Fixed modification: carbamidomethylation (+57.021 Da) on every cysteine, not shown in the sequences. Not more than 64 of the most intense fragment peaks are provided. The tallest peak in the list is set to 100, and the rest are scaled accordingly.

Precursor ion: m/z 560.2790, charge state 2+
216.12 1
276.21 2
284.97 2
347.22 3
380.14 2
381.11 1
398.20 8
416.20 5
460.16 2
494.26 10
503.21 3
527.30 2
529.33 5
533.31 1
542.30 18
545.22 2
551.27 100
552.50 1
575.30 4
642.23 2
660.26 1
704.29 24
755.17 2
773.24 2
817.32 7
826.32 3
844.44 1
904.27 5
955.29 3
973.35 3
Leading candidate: GGTSIEDLAEK
Probability: 99%
Modified residues: none
Calculated mass: 1118.5455 Da
Precursor mass error: -1.9 ppm
Intensity explained: 83%
Cleavages seen: 8 of 10
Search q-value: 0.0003
Source protein: Succinate--CoA ligase [ADP-forming] subunit beta, mitochondrial (Os02g0621700, Q6K9N6)
Neutral mass: 1118.543 Da
Annotated peaks:
347.22 → y3+
398.20 → b5-H2O+
416.20 → b5+
494.26 → y9-H2O++
503.21 → y9++
527.30 → b6-H2O+
545.22 → b6+
551.27 → p-H2O++
575.30 → y5+
660.26 → b7+
704.29 → y6+
773.24 → b8+
817.32 → y7+
826.32 → b9-H2O+
904.27 → y8+
955.29 → b10-H2O+
973.35 → b10+

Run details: Organism: Oryza sativa. Recorded for this sample: material: undifferentiated cultured cells; extract: tryptic digest; fraction: IEF fraction 1. Digestion of the proteins employed trypsin. Mass spectrometer used: LTQ Orbitrap. Fragment masses are of low resolution, good to about 0.5 m/z.